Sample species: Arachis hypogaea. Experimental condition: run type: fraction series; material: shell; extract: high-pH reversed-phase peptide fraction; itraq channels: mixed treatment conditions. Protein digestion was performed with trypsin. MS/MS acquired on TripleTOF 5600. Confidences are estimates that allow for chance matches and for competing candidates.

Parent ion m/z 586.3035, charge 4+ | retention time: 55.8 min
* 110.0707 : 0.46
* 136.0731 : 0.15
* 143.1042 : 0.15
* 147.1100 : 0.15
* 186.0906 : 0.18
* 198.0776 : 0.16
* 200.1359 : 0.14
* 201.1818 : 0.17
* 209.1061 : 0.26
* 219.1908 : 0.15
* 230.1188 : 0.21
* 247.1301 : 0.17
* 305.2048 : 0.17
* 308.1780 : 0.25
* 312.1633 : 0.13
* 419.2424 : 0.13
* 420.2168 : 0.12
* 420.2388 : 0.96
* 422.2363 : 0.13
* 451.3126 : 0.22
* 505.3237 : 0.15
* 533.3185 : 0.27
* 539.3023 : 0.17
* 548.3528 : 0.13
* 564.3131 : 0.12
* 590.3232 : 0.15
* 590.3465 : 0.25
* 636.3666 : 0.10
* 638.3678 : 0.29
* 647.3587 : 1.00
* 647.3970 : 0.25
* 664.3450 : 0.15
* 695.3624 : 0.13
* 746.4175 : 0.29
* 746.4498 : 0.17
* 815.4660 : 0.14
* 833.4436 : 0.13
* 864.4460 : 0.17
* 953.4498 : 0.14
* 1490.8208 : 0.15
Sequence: [+304.2054]-DLGGVSTTQEVVHAVIANLD
Match probability: 90%
Other possibilities: n/a
Mods: an iTRAQ 8-plex tag on the N-terminus | Matched intensity: 44% | Bond coverage: 8 of 19 | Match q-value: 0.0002
Identified fragments: 247.1301 y2, 590.3232 y11²⁺, 420.2388 b1, 533.3185 b2, 590.3465 b3, 647.3587 b4, 746.4498 b5, 1490.8208 b12, 815.4660 b6-H2O, 505.3237 a2, 110.0707 Imm-H